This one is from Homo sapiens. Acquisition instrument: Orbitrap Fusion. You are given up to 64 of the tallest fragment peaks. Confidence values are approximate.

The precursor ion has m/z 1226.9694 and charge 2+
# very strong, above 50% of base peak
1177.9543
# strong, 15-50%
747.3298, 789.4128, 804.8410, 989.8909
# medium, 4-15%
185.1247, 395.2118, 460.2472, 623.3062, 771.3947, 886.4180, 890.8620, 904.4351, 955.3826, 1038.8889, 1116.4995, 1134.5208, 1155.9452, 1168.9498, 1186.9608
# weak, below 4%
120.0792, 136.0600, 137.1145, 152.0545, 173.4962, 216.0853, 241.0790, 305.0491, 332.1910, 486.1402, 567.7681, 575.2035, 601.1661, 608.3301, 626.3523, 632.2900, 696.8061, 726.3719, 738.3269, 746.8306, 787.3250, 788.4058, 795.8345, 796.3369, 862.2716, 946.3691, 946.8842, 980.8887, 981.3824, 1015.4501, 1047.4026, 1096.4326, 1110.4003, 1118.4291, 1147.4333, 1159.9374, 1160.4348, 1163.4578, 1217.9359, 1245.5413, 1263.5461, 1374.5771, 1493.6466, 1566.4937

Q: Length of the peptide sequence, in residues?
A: 19 amino acid residues.

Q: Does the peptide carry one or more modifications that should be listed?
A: Yes, the peptide has phosphorylation on S4, a heavy SILAC label on R16 and a heavy SILAC label on R19.

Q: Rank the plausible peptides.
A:
1) FNDS[+79.9663]EGDDTEETEDYR[+10.0083]QFR[+10.0083] | 0.99

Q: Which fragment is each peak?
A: 185.1247 -> y1 +R[+10.0083]; 332.1910 -> y2 +F; 460.2472 -> y3 +Q; 626.3523 -> y4 +R[+10.0083]; 789.4128 -> y5 +Y; 904.4351 -> y6 +D; 1134.5208 -> y8 +TE; 1263.5461 -> y9 +E; 632.2900 -> y9++; 696.8061 -> y10++ +E; 1493.6466 -> y11 +T; 747.3298 -> y11++; 804.8410 -> y12++ +D; 890.8620 -> y14++ +GD; 955.3826 -> y15++ +E; 1038.8889 -> y16++ +S[+79.9663]; 886.4180 -> y6-H2O; 1116.4995 -> y8-H2O; 1245.5413 -> y9-H2O; 1374.5771 -> y10-H2O; 738.3269 -> y11-H2O++; 795.8345 -> y12-H2O++; 796.3369 -> y12-NH3++; 946.3691 -> y15-H2O++; 946.8842 -> y15-NH3++; 989.8909 -> y16-H3PO4++; 1047.4026 -> y17-H3PO4++; 575.2035 -> b5-H3PO4; 862.2716 -> b8-H3PO4; 1566.4937 -> b14-H3PO4; 1177.9543 -> prec-H3PO4++; 1217.9359 -> prec-H2O++; 120.0792 -> imm(F)

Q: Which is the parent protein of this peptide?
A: Bcl-2-associated transcription factor 1 (BCLAF1, Q9NYF8), residues 394 to 412.